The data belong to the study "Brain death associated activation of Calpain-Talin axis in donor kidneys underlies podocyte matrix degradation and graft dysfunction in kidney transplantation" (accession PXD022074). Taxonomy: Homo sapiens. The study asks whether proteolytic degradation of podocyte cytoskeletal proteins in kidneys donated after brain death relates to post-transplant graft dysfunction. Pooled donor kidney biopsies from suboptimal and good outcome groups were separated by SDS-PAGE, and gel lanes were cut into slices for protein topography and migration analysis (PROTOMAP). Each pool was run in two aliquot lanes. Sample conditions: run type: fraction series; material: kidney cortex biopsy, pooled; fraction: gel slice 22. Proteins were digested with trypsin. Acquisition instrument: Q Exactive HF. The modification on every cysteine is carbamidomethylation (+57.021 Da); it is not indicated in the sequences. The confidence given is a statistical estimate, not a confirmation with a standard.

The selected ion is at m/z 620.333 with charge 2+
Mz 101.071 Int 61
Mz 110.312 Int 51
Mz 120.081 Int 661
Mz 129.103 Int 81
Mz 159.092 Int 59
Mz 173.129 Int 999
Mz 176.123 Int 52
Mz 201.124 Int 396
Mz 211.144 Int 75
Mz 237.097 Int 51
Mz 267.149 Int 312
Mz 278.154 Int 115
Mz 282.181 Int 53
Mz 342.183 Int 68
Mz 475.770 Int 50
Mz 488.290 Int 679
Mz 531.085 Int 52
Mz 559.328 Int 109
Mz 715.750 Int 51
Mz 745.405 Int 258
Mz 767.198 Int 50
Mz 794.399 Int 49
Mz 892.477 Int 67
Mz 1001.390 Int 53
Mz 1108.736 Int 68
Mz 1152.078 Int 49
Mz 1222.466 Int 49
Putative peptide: TVFFWAPIMK
Match confidence: 99%
Modified residues: none
Monoisotopic mass: 1238.6522 Da
Matched intensity: 78%
Protein's organism: Homo sapiens
Order not fixed by the main ion series: T1-V2, P7-I8, M9-K10
Ion assignments:
- a2, 173.13
- y4, 488.29
- immonium F, 120.08
- b2, 201.12
- y6, 745.41
- y2, 278.15
- y5, 559.33
- y1-H2O, 129.10
- internal PI, 211.14
- internal PIM, 342.18
- y7, 892.48
- immonium W, 159.09
- internal API, 282.18